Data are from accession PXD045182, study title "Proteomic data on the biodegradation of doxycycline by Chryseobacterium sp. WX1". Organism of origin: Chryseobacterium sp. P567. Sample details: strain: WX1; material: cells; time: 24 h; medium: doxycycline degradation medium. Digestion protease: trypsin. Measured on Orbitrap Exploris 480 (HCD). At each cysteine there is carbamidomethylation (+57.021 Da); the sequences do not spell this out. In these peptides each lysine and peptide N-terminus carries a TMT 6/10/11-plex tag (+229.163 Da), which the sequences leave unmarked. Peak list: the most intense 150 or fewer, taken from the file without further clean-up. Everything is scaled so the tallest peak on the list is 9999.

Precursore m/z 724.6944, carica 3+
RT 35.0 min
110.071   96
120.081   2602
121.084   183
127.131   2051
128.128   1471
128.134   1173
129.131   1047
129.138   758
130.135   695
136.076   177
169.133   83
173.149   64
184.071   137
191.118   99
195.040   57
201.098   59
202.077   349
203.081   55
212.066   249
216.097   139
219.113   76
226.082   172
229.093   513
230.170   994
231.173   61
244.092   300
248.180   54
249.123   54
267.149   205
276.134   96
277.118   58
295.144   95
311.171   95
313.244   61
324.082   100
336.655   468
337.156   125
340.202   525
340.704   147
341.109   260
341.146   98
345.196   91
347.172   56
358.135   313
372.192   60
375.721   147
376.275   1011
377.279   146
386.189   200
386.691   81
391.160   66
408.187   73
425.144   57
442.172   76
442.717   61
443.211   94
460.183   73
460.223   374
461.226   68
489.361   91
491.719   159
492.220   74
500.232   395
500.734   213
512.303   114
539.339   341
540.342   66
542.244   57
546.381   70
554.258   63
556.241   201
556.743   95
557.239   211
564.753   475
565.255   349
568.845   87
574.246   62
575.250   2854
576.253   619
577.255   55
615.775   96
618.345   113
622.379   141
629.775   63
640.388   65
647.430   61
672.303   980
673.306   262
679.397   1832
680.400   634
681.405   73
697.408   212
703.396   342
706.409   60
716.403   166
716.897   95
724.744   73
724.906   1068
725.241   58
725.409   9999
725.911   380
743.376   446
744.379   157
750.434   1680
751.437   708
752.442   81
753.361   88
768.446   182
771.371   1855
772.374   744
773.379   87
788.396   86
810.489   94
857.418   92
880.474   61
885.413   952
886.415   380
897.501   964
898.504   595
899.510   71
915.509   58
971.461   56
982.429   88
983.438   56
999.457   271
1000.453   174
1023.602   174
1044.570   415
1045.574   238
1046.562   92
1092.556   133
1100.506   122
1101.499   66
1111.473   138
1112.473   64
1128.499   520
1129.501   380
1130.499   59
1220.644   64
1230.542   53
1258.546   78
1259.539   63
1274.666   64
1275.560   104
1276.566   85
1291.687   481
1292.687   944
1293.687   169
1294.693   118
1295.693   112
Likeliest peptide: none found